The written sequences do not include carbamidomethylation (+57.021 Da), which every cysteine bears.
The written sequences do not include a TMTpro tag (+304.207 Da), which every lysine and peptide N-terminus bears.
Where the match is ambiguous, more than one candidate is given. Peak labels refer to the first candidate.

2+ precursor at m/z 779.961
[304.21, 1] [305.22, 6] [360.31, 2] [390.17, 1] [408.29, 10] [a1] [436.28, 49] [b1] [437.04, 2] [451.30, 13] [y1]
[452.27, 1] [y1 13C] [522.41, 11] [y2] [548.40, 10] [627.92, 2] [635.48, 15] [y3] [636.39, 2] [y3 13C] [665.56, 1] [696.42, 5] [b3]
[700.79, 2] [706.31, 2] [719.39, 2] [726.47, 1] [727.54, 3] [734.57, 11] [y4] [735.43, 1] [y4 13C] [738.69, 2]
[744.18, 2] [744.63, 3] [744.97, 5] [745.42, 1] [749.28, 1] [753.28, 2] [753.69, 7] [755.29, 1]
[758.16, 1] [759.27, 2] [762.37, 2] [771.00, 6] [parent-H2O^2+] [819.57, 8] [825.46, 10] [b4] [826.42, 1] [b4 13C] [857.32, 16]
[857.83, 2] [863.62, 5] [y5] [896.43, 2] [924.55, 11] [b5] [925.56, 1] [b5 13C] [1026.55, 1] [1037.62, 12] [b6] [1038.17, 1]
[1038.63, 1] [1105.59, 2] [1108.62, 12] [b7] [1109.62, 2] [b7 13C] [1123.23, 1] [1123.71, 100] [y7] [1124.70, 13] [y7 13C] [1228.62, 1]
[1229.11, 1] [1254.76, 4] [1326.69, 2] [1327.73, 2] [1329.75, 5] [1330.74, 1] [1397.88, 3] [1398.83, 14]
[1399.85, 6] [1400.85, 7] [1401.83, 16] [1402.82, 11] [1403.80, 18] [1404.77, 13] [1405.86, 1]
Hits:
  MPYEVLAK	99%
Modifications: only the fixed ones
Formula: C60[13C]14H121N11[15N]4O18S
Monoisotopic mass: 1557.9086 Da
Intensity explained: 59%
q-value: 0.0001
From protein: GMP synthase [glutamine-hydrolyzing] (guaA, A0A291QE45)
Protein positions: 489-496
Protein's organism: Streptomyces formicae
Precursor neutral mass: 1557.907 Da

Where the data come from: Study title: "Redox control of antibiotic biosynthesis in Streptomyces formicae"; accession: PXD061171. The sample was taken from Streptomyces formicae. The sample: material: whole-cell biomass; medium: SFM agar; time: 5 days growth. Protease for the digest: trypsin. The peptide ions were fragmented by CID; the mass spectrometer was Orbitrap Eclipse. Fragment m/z values are accurate only to about 0.5.